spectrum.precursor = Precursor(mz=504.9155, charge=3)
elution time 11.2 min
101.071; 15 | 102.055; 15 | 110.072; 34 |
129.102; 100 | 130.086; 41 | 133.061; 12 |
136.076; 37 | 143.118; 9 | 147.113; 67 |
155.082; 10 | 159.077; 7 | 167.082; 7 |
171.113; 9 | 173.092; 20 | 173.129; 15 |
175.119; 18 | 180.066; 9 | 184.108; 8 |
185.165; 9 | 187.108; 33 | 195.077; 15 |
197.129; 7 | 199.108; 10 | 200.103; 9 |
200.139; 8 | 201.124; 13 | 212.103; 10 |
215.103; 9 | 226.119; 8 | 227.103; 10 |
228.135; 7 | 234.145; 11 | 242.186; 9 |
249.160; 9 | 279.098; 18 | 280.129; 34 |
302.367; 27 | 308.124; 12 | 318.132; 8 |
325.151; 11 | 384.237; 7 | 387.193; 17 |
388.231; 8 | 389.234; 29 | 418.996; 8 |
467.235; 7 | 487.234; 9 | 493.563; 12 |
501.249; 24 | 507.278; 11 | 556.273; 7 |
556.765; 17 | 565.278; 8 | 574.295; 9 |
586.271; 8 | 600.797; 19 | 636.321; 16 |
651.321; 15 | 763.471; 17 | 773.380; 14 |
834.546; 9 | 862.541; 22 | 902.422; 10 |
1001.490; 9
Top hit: NPTAQVEHEATTSK
Assignment confidence: 0.99
Intensity explained: 47% | Residues whose order the peaks leave open: N1-P2, A10-T12
Peak labels:
101.071	imm. Q
102.055	imm. E
110.072	imm. H
129.102	y1-H2O
130.086	y1-NH3
147.113	y1
184.108	a2
195.077	b2-NH3
212.103	b2
234.145	y2
387.193	y7²⁺
501.249	y9²⁺
507.278	y5
556.273	y10-H2O²⁺
556.765	y10-NH3²⁺
565.278	y10²⁺
600.797	y11²⁺
636.321	y6
651.321	y12²⁺
773.380	y7
902.422	y8
1001.490	y9

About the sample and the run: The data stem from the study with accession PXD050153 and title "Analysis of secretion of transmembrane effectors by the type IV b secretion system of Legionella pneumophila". The biological material was derived from Legionella pneumophila. Digestion enzyme: trypsin. The measurements used Q Exactive as the mass spectrometer and HCD for fragmentation.